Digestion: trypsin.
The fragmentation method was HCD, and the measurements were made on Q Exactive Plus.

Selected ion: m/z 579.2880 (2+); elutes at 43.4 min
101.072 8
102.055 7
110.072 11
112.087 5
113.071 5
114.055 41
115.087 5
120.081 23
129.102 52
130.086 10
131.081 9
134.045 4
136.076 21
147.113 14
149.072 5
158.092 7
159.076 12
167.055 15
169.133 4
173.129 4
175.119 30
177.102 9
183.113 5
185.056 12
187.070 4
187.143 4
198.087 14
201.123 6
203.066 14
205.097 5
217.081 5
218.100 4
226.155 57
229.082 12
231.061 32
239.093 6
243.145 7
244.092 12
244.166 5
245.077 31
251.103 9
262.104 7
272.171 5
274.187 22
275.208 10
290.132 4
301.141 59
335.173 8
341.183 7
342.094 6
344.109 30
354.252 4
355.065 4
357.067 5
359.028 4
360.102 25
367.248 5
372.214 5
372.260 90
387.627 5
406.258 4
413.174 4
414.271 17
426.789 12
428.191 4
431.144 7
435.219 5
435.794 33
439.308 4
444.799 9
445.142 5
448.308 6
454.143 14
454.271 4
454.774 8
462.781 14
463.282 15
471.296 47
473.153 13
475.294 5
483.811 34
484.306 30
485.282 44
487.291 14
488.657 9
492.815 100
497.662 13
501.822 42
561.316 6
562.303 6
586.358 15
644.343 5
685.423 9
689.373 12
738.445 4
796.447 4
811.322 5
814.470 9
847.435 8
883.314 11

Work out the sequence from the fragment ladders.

A precursor at m/z 579.2880 with charge 2+ means a neutral mass of 1156.561 Da.

Start at 19.018 (water plus a proton) and follow the y series from the C-terminus:
y1 147.113: +128.095 = K
y2 275.208: +128.095 = K
y3 372.260: +97.052 = P
y4 487.291: +115.031 = D
y5 586.358: +99.067 = V
y6 685.423: +99.065 = V
y7 814.470: +129.047 = E
Delta mass, final y ion to intact peptide (MH+): 343.10 = residues left unassigned

b ladder, starting at 1.007 for a proton, read from the N-terminus:
b1 114.055: +113.048 = A with the terminal +42.01
b2 229.082: +115.027 = D
b3 344.109: +115.027 = D
b4 473.153: +129.044 = E

This spectrum was matched to (+42.01)-ADDEVVDPKK, which has a computed mass of 1156.561 Da.

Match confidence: 99%
Identified fragments:
102.055,Imm-E
114.055,b1
129.102,y1-H2O
130.086,y1-NH3
147.113,y1
229.082,b2
275.208,y2
344.109,b3
354.252,y3-H2O
372.260,y3
473.153,b4
487.291,y4
586.358,y5
685.423,y6
814.470,y7